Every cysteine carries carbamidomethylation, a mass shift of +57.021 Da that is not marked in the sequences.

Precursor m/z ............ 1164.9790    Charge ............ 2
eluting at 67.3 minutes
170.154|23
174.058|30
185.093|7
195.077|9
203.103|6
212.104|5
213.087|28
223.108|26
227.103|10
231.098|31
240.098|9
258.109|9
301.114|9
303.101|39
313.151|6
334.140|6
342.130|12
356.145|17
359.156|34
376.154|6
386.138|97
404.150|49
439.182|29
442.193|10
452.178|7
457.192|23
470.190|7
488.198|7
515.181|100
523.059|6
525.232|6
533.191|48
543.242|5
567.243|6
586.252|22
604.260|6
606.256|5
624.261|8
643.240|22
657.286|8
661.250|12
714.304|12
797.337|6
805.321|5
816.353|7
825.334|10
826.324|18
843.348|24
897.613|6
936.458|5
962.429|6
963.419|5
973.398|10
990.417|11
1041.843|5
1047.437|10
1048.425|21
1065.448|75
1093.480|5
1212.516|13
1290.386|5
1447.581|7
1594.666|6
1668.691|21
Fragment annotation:
- y2 +FG, 223.108
- y6, 624.261
- y10, 1065.448
- y11 +F, 1212.516
- y15, 1668.691
- b1 +(+42.01)-M, 174.058
- b2 +E, 303.101
- b3 +T, 404.150
- b4 +E, 533.191
- b5 +Q, 661.250
- y3-H2O, 334.140
- y6-H2O, 606.256
- y10-H2O, 1047.437
- y10-NH3, 1048.425
- b3-H2O, 386.138
- b4-H2O, 515.181
- b5-H2O, 643.240
- a3, 376.154
- int ET-CO, 203.103
- int PN, 212.104
- int ET-H2O, 213.087
- int PE, 227.103
- int ET, 231.098
- int EQ-H2O, 240.098
- int EQ, 258.109
- int NGE, 301.114
- int PNT, 313.151
- int PEE, 356.145
- int TEQ, 359.156
- int PNTE, 442.193
- int PEET, 457.192
- int ETEQ, 488.198
- int PNTET, 543.242
- int PEETF, 604.260
- int PNTETN, 657.286
Assignment: (+42.01)-METEQPEETFPNTETNGEFG (90%)
Mods: acetylation on the N-terminus
Molecular formula: C98H141N23O41S
Calculated mass: 2327.9376 Da
Intensity explained: 74%
Cleavages seen: 9 of 19
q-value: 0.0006
Species: Homo sapiens
Stretches of unproven order: P6-T9, P11-E14, T15-E18, F19-G20

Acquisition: Sample origin: Homo sapiens. Sample details: strain: Fibro-iPSC; material: cells; treatment: untreated; extract: MHC class I immunoprecipitation (W6/32). The spectra come from peptides that were not subjected to protease digestion. Instrument for these spectra: Q Exactive HF.